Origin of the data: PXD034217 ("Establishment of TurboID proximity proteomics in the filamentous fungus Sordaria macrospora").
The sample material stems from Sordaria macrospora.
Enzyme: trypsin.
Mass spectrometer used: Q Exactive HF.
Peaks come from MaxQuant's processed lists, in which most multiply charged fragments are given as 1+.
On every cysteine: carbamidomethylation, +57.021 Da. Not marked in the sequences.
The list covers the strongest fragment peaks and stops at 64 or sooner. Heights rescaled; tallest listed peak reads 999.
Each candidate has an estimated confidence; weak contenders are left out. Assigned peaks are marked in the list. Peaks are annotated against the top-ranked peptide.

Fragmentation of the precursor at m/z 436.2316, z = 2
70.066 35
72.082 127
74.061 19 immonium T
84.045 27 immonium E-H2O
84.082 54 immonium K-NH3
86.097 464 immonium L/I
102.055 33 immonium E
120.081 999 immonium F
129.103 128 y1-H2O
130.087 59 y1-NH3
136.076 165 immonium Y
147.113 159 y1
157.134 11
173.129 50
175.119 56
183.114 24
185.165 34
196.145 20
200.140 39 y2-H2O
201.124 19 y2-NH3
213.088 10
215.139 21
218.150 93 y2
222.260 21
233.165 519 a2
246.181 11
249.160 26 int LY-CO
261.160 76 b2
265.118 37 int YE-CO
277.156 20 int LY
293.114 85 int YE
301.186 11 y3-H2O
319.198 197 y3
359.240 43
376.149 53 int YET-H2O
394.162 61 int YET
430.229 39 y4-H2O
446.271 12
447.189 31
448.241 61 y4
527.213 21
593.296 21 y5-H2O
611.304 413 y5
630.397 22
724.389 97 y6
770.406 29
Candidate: FLYETAK, probability 99%
Elemental formula: C42H62N8O12 | Mass error: -0.1 ppm | Explained intensity: 87% | Backbone bonds with an ion: 6 of 6